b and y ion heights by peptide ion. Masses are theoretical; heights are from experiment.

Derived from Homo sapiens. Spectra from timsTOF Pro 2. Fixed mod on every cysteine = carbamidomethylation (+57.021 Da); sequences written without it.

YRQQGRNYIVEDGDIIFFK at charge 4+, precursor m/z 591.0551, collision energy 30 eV
<peaks>
1. 294.181 = 60% [y2]
2. 334.213 = 78% [y5²⁺]
3. 441.250 = 50% [y3]
4. 448.230 = 27% [b3]
5. 452.231 = 41% [b7²⁺]
6. 533.763 = 90% [b8²⁺]
7. 554.334 = 72% [y4]
8. 576.289 = 62% [b4]
9. 590.305 = 73% [b9²⁺]
10. 591.806 = 19% [y10²⁺]
11. 633.310 = 19% [b5]
12. 639.839 = 94% [b10²⁺]
13. 648.348 = 16% [y11²⁺]
14. 667.418 = 21% [y5]
15. 704.360 = 41% [b11²⁺]
16. 761.873 = 29% [b12²⁺]
17. 782.445 = 21% [y6]
18. 789.411 = 36% [b6]
19. 790.384 = 64% [b13²⁺]
20. 839.466 = 16% [y7]
21. 847.898 = 100% [b14²⁺]
22. 904.440 = 38% [b15²⁺]
23. 954.493 = 49% [y8]
24. 1066.518 = 20% [b8]
25. 1083.536 = 43% [y9]
26. 1182.604 = 15% [y10]
</peaks>

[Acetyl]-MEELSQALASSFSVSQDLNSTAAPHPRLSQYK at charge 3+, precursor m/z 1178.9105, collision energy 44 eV
<peaks>
1. 432.144 = 75% [b3]
2. 545.228 = 100% [b4]
3. 632.260 = 46% [b5]
4. 785.410 = 85% [y14²⁺]
5. 831.355 = 27% [b7]
6. 944.439 = 48% [b8]
7. 1007.011 = 45% [y18²⁺]
8. 1015.477 = 46% [b9]
9. 1056.545 = 46% [y19²⁺]
10. 1100.061 = 63% [y20²⁺]
11. 1102.509 = 78% [b10]
12. 1125.616 = 26% [y9]
13. 1173.595 = 79% [y21²⁺]
14. 1260.628 = 34% [y23²⁺]
15. 1296.146 = 90% [y24²⁺]
16. 1352.688 = 51% [y25²⁺]
17. 1495.752 = 91% [y28²⁺]
</peaks>

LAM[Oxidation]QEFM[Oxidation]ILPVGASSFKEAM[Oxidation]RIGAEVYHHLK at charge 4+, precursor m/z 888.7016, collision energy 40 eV
<peaks>
1. 332.164 = 26% [b3]
2. 460.222 = 41% [b4]
3. 589.265 = 39% [b5]
4. 736.333 = 44% [b6]
5. 835.428 = 100% [y14²⁺]
6. 883.369 = 44% [b7]
7. 941.976 = 59% [b17²⁺]
8. 996.453 = 65% [b8]
9. 1053.548 = 72% [y9]
10. 1109.537 = 28% [b9]
11. 1222.131 = 55% [y22²⁺]
</peaks>

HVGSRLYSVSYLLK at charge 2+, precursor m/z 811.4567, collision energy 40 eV
<peaks>
1. 260.197 = 93% [y2]
2. 623.376 = 100% [y5]
3. 813.437 = 83% [b7]
4. 999.537 = 10% [b9]
5. 1249.632 = 70% [b11]
6. 1362.716 = 65% [b12]
</peaks>

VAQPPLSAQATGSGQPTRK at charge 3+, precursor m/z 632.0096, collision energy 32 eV
<peaks>
1. 299.171 = 39% [b3]
2. 404.262 = 46% [y3]
3. 466.251 = 15% [y9²⁺]
4. 501.314 = 49% [y4]
5. 501.770 = 58% [y10²⁺]
6. 601.318 = 55% [y12²⁺]
7. 606.361 = 41% [b6]
8. 629.373 = 8% [y5]
9. 644.834 = 43% [y13²⁺]
10. 693.393 = 32% [b7]
11. 701.376 = 45% [y14²⁺]
12. 749.902 = 34% [y15²⁺]
13. 798.429 = 100% [y16²⁺]
14. 830.448 = 32% [y8]
15. 862.458 = 34% [y17²⁺]
16. 874.458 = 18% [b18²⁺]
17. 931.496 = 27% [y9]
18. 1002.533 = 24% [y10]
19. 1064.573 = 25% [b11]
20. 1121.595 = 47% [b12]
21. 1288.660 = 10% [y13]
</peaks>

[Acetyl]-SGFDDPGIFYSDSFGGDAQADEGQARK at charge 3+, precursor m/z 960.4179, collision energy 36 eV
<peaks>
1. 334.140 = 77% [b3]
2. 449.167 = 40% [b4]
3. 564.194 = 43% [b5]
4. 651.805 = 80% [y13²⁺]
5. 661.246 = 43% [b6]
6. 718.268 = 37% [b7]
7. 725.339 = 47% [y14²⁺]
8. 831.352 = 43% [b8]
9. 869.885 = 46% [y17²⁺]
10. 951.417 = 60% [y18²⁺]
11. 978.420 = 43% [b9]
12. 1024.951 = 100% [y19²⁺]
13. 1110.004 = 39% [y21²⁺]
14. 1158.530 = 36% [y22²⁺]
15. 1216.043 = 41% [y23²⁺]
16. 1273.557 = 51% [y24²⁺]
</peaks>

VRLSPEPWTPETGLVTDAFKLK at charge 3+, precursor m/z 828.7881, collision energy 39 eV
<peaks>
1. 260.197 = 14% [y2]
2. 388.292 = 19% [y3]
3. 390.224 = 72% [b7²⁺]
4. 456.293 = 51% [b4]
5. 461.274 = 61% [y8²⁺]
6. 483.264 = 100% [b8²⁺]
7. 517.816 = 41% [y9²⁺]
8. 533.788 = 66% [b9²⁺]
9. 535.360 = 33% [y4]
10. 546.327 = 71% [y10²⁺]
11. 582.314 = 68% [b10²⁺]
12. 596.850 = 65% [y11²⁺]
13. 606.397 = 30% [y5]
14. 661.372 = 76% [y12²⁺]
15. 682.388 = 34% [b6]
16. 709.898 = 100% [y13²⁺]
17. 721.424 = 38% [y6]
18. 725.870 = 48% [b13²⁺]
19. 760.422 = 67% [y14²⁺]
20. 779.441 = 27% [b7]
21. 782.412 = 42% [b14²⁺]
22. 822.472 = 45% [y7]
23. 831.946 = 64% [b15²⁺]
24. 901.988 = 65% [y16²⁺]
25. 921.540 = 31% [y8]
26. 939.983 = 34% [b17²⁺]
27. 965.520 = 22% [b8]
28. 966.509 = 45% [y17²⁺]
29. 1015.036 = 12% [y18²⁺]
30. 1034.625 = 22% [y9]
31. 1066.568 = 76% [b9]
32. 1091.646 = 55% [y10]
33. 1115.094 = 36% [y20²⁺]
34. 1169.626 = 53% [b21²⁺]
35. 1192.694 = 32% [y11]
36. 1193.144 = 22% [y21²⁺]
37. 1292.663 = 11% [b11]
38. 1321.736 = 27% [y12]
39. 1418.789 = 65% [y13]
40. 1450.733 = 35% [b13]
</peaks>

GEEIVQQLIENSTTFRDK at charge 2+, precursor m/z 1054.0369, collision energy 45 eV
<peaks>
1. 316.114 = 100% [b3]
2. 784.384 = 64% [b7]
3. 897.468 = 79% [b8]
4. 968.480 = 98% [y8]
5. 1010.552 = 64% [b9]
6. 1097.522 = 29% [y9]
7. 1210.606 = 81% [y10]
8. 1323.690 = 51% [y11]
</peaks>

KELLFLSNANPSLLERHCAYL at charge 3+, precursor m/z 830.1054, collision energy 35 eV
<peaks>
1. 371.229 = 53% [b3]
2. 484.313 = 100% [b4]
3. 526.233 = 82% [y4]
4. 531.263 = 77% [y8²⁺]
5. 565.814 = 44% [b10²⁺]
6. 631.381 = 31% [b5]
7. 663.292 = 55% [y5]
8. 679.848 = 84% [y11²⁺]
9. 714.398 = 90% [b13²⁺]
10. 744.465 = 21% [b6]
11. 829.409 = 41% [y14²⁺]
12. 831.497 = 31% [b7]
13. 872.925 = 68% [y15²⁺]
14. 929.467 = 70% [y16²⁺]
15. 945.540 = 51% [b8]
16. 948.436 = 30% [y7]
17. 982.042 = 8% [b17²⁺]
18. 1003.002 = 77% [y17²⁺]
19. 1016.578 = 52% [b9]
20. 1059.544 = 71% [y18²⁺]
21. 1061.520 = 51% [y8]
22. 1062.057 = 62% [b18²⁺]
23. 1097.576 = 61% [b19²⁺]
24. 1116.086 = 70% [y19²⁺]
25. 1130.620 = 16% [b10]
26. 1180.607 = 66% [y20²⁺]
</peaks>

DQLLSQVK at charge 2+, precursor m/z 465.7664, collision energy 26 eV
<peaks>
1. 244.093 = 28% [b2]
2. 374.240 = 34% [y3]
3. 470.261 = 20% [b4]
4. 574.356 = 100% [y5]
5. 687.440 = 59% [y6]
6. 784.420 = 29% [b7]
7. 815.499 = 18% [y7]
</peaks>